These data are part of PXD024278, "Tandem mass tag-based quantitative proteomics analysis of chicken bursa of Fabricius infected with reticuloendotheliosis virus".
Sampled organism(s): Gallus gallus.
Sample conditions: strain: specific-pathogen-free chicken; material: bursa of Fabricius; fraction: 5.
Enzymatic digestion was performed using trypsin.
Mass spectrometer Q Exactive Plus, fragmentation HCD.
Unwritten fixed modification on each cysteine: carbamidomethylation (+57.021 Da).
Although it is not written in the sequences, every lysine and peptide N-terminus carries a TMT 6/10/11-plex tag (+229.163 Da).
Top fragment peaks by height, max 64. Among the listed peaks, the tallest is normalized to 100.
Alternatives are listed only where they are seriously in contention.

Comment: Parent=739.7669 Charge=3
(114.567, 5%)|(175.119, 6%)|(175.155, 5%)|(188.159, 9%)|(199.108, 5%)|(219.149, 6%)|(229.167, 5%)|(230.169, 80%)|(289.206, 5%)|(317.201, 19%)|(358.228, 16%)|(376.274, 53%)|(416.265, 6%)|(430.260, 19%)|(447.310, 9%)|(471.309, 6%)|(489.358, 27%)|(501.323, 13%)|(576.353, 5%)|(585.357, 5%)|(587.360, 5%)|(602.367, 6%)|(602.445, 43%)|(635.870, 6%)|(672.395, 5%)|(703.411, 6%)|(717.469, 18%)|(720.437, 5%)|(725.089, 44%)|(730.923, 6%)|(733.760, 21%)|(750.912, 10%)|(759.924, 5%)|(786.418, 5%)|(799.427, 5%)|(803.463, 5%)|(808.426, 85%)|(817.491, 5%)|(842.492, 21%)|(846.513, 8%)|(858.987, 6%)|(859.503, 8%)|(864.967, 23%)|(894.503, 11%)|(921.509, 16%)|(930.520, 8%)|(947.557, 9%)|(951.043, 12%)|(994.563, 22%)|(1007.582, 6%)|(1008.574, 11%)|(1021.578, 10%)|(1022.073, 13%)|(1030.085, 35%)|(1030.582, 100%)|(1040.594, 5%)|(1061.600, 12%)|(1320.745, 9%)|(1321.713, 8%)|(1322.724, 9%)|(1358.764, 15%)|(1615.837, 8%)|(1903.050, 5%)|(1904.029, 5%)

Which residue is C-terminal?
K, lysine.

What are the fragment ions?
y1 376.274; y2 489.358; y3 602.445; y4 717.469; y5 846.513; y6 947.557; y7 1061.600; y10 1358.764; y13++ 858.987; y14++ 894.503; y15++ 951.043; b1 317.201; b3 501.323; b4 602.367; b5 703.411; b6++ 430.260; b10++ 635.870; b12++ 750.912; b13 1615.837; b13++ 808.426; b14++ 864.967; b15++ 921.509; b6-NH3 842.492; b8-NH3 1040.594; b13-H2O++ 799.427; a1 289.206; parent-H2O+++ 733.760; int PT 199.108; whole tag 230.169

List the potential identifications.
SLATTRPTVNTEDLLK [0.99]

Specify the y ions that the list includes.
y1, y2, y3, y4, y5, y6, y7, y10, y13, y14 and y15.

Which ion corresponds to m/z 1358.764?
m/z 1358.764 is identified as y10, representing the last 10 residues (PTVNTEDLLK), charge 1+.